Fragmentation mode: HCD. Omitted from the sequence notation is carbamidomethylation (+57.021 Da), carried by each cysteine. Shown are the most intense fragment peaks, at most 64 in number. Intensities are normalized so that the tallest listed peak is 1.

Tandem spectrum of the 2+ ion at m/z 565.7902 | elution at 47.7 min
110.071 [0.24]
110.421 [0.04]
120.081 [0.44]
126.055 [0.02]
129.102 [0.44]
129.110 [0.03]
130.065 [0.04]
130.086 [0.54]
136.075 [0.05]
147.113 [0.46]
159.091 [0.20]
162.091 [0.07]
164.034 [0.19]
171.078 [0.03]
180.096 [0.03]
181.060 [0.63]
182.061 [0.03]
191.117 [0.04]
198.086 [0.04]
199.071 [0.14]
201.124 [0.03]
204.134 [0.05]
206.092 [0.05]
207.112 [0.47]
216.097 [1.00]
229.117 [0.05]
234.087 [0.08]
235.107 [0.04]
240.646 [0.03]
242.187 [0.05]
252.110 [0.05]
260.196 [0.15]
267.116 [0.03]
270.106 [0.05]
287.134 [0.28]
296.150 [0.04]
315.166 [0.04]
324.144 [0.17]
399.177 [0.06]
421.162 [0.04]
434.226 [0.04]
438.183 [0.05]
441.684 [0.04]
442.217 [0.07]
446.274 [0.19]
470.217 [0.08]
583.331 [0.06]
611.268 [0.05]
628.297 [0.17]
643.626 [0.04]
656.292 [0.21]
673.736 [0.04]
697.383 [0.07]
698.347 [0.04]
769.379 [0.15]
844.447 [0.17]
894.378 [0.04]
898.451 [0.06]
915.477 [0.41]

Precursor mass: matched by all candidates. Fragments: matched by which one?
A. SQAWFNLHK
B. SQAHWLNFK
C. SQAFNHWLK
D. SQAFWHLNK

C fits best. b and y ions that find a matching peak: 5 for A, 5 for B, 9 for C and 6 for D.

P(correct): 99%
Fragment annotation:
imm. H	110.071
imm. F	120.081
y1-H2O	129.102
y1-NH3	130.086
y1	147.113
imm. W	159.091
b2-H2O	198.086
b2-NH3	199.071
b2	216.097
y2-H2O	242.187
int(NH)	252.110
y2	260.196
b3-NH3	270.106
b3	287.134
int(HW-CO)	296.150
int(HW)	324.144
int(FNH)	399.177
y3	446.274
int(AFNH)	470.217
y4	583.331
y5	697.383
y6	844.447
y7-NH3	898.451
y7	915.477